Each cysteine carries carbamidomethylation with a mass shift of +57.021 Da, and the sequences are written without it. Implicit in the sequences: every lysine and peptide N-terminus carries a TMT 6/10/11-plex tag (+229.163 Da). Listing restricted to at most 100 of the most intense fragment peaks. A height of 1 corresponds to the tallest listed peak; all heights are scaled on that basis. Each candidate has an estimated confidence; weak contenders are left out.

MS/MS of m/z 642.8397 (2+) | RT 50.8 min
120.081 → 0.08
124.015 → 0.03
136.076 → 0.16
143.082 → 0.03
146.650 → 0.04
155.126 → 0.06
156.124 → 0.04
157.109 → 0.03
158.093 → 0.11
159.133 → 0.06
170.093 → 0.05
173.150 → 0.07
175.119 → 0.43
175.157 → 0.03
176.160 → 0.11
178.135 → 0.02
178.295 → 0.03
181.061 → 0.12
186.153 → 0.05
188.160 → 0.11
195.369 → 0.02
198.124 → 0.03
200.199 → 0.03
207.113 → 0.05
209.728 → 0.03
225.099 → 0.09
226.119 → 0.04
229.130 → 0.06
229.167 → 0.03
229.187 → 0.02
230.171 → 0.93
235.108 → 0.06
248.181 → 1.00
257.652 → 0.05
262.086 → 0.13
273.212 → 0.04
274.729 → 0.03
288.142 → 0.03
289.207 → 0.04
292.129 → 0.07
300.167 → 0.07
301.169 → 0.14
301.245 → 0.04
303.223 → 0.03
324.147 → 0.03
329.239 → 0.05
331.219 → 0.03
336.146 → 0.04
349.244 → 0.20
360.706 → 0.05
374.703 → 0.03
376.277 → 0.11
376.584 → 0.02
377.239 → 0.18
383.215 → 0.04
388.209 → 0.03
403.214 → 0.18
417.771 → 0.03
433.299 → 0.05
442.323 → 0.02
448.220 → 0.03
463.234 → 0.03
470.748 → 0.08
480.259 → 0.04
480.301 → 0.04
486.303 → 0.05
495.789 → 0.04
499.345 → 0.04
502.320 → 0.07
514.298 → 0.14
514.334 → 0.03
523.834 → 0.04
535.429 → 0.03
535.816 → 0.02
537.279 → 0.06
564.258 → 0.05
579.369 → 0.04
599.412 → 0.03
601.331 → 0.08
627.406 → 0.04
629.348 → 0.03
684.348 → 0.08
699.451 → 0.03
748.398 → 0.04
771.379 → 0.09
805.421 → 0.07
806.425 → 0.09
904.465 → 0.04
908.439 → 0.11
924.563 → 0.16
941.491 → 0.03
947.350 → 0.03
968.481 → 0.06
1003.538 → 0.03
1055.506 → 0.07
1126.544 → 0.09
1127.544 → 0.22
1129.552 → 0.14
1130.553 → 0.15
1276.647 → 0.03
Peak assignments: 120.081: imm F, 136.076: imm Y, 157.109: y_1-H2O, 158.093: y_1-NH3, 175.119: y_1, 229.130: y_2-NH3, 230.171: whole tag, 292.129: int(SFG), 300.167: y_3-NH3, 349.244: a_1, 374.703: b_4++, 377.239: b_1, 403.214: b_5++, 463.234: y_4-NH3, 480.259: y_4, 486.303: a_2, 514.298: b_2, 537.279: y_5, 601.331: b_3, 684.348: y_6, 748.398: b_4, 771.379: y_7, 805.421: b_5, 908.439: y_8, 968.481: b_6
Proposed peptides:
1) FHSFGYAAR (confidence 99%)
Elemental formula: C58[13C]4H86N15[15N]O14
Precursor error: +2.7 ppm
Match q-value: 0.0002
Stretches of unproven order: none

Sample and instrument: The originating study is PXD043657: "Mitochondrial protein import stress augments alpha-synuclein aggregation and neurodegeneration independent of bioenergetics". Species sampled: Mus musculus. Recorded for this sample: material: spinal cord, Triton X-100 insoluble fraction; extract: 0.5% Triton X-100 insoluble fraction. Protease used: trypsin. Instrument | Orbitrap Fusion Lumos.